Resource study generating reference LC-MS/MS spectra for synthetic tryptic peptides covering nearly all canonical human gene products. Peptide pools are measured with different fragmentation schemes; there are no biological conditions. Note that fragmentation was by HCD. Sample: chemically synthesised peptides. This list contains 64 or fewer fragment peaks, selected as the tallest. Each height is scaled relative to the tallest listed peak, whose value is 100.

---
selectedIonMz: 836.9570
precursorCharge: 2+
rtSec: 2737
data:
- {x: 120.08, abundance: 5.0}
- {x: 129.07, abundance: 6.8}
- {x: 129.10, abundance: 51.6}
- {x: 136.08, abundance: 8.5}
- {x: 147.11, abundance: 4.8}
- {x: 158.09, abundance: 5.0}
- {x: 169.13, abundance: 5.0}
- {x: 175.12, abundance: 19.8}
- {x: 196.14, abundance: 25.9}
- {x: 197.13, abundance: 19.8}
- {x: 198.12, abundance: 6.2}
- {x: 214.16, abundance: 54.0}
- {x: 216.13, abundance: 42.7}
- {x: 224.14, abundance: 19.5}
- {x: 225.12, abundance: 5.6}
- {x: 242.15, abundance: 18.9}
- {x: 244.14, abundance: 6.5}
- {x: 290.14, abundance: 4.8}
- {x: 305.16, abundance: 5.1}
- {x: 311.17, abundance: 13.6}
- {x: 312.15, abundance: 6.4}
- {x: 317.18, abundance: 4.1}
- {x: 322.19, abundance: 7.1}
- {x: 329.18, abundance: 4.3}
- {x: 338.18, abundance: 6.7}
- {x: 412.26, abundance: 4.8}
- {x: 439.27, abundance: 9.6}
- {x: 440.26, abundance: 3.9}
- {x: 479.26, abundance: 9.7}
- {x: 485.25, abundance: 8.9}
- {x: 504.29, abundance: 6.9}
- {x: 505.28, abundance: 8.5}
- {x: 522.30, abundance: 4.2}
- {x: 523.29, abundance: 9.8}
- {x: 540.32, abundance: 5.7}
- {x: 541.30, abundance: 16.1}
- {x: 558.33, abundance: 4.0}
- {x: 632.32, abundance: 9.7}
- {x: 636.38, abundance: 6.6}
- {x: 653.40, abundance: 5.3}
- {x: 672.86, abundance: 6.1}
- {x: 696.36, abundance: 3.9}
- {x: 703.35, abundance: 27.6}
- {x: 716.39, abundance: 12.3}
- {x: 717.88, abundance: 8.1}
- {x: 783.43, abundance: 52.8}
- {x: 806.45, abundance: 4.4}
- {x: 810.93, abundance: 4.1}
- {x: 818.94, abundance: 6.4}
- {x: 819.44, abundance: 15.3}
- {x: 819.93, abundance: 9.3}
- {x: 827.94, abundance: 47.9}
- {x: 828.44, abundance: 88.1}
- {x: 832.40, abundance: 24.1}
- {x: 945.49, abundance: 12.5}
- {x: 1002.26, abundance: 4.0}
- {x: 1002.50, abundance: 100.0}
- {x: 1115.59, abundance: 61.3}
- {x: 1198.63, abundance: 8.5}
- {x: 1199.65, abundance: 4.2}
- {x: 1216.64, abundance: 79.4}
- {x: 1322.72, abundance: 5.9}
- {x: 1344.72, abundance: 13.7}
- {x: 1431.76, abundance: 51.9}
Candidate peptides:
1. QISKTLGLEAFYFR [very strong]
Mods: none; Theoretical neutral mass: 1671.8984 Da; Precursor mass error: +0.6 ppm; Neutral mass: 1671.899 Da
Annotation:
| m/z | ion |
|---|---|
| 120.08 | Imm-F |
| 136.08 | Imm-Y |
| 158.09 | y1-NH3 |
| 175.12 | y1 |
| 198.12 | int(SK-H2O) |
| 214.16 | a2 |
| 216.13 | int(SK) |
| 224.14 | b2-H2O |
| 225.12 | b2-NH3 |
| 242.15 | b2 |
| 305.16 | y2-NH3 |
| 311.17 | b3-H2O |
| 312.15 | b3-NH3 |
| 317.18 | int(SKT) |
| 322.19 | y2 |
| 329.18 | b3 |
| 412.26 | b8-H2O++ |
| 439.27 | b4-H2O |
| 440.26 | b4-NH3 |
| 485.25 | y3 |
| 540.32 | b5-H2O |
| 541.30 | b5-NH3 |
| 558.33 | b5 |
| 632.32 | y4 |
| 653.40 | b6-H2O |
| 672.86 | y11++ |
| 703.35 | y5 |
| 716.39 | y12++ |
| 827.94 | precursor-H2O++ |
| 828.44 | precursor-NH3++ |
| 832.40 | y6 |
| 945.49 | y7 |
| 1002.50 | y8 |
| 1115.59 | y9 |
| 1198.63 | y10-H2O |
| 1216.64 | y10 |
| 1431.76 | y12 |